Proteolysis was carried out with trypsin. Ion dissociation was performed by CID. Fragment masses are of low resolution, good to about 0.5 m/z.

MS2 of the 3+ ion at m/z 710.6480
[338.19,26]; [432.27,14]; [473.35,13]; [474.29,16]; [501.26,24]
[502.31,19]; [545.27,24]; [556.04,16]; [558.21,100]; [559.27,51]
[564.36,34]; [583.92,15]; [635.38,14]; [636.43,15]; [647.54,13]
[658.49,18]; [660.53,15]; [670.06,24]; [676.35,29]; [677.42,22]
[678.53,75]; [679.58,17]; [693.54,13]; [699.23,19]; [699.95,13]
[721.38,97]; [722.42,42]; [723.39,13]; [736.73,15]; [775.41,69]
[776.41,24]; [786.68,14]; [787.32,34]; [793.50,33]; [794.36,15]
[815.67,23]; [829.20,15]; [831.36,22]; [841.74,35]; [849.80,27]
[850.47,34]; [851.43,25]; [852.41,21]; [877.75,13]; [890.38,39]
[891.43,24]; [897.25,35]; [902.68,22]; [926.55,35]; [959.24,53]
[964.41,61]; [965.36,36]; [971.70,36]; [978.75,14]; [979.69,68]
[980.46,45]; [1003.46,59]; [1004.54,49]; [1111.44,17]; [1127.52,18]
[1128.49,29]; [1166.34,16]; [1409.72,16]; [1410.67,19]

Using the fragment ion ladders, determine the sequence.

Given a precursor m/z of 710.6480 and a charge of 3+, the neutral mass equals 2128.922 Da.

y ladder as read from the C-terminus, with water plus a proton (19.018) as the base:
y2 338.19: +319.17 = a gap that fits R + Y (order open)
y3 501.26: +163.07 = Y
y4 558.21: +56.95 = G
y5 721.38: +163.17 = Y
y6 850.47: +129.09 = E
y7 964.41: +113.94 = N
y8 1127.52: +163.11 = Y
Subtracting the last y ion from MH+: 1002.41 = an unread stretch

b ions in order from the N-terminus, measured from a proton (1.007):
b ion 474.29: +473.28 = an unread stretch
b ion 545.27: +70.98 = A
b ion 676.35: +131.08 = M
b ion 775.41: +99.06 = V
b ion 890.38: +114.97 = D
b ion 1003.46: +113.08 = L/I
b ion 1409.72: +406.26 = an unread stretch

Combined: (473.28 Da)AMVDLYNEYGY(319.17 Da). These steps give only the mass of each gap. Any L could be I.

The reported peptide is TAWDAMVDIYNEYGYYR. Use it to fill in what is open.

473.28: TAWD, 473.191 by calculation
319.17: YR, 319.164 by calculation
Peptide mass: 2128.920 Da (calculated).

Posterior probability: 99%
Labelled peaks:
558.21 y_4
721.38 y_5
678.53 y_10++
775.41 b_7
979.69 y_15++
964.41 y_7
1003.46 b_9
722.42 y_5 isotope
890.38 b_8
965.36 y_7 isotope
897.25 b_15++
787.32 b_13++
564.36 y_8++
850.47 y_6
793.50 y_12++
676.35 b_6
338.19 y_2
501.26 y_3
891.43 b_8 isotope
776.41 b_7 isotope
545.27 b_5
815.67 b_14++
1127.52 y_8
474.29 b_4
1409.72 b_12
829.20 y_13++
583.92 b_10++